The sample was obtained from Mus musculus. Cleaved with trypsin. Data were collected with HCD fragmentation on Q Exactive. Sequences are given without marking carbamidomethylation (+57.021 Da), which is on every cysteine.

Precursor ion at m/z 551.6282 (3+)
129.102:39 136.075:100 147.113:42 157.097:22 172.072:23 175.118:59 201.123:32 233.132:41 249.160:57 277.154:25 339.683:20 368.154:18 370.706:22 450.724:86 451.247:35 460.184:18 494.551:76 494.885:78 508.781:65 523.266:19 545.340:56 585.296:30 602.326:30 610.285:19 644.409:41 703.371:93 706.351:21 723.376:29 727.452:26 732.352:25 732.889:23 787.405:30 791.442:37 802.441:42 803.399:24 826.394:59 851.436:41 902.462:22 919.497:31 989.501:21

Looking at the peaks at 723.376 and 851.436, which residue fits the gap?
The observed gap, 128.060, agrees with the residue mass of glutamine (Q), 128.059.

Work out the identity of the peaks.
mz,ion
129.10,y1-H2O
147.11,y1
172.07,b2
201.12,y2-NH3
523.27,b5
585.30,y5-NH3
602.33,y5
703.37,y6
706.35,b7-NH3
723.38,b7
732.89,y13-NH3(2+)
802.44,y7
851.44,b8

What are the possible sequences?
1. GNLTHSLQVTQQQAK [almost certain, 99%]

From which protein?
Rootletin (Crocc, Q8CJ40), residues 607 to 621.

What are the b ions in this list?
b2, b5, b7 and b8.

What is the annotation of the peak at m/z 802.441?
That peak, m/z 802.441, is y7: the last 7 residues (VTQQQAK), charge 1+.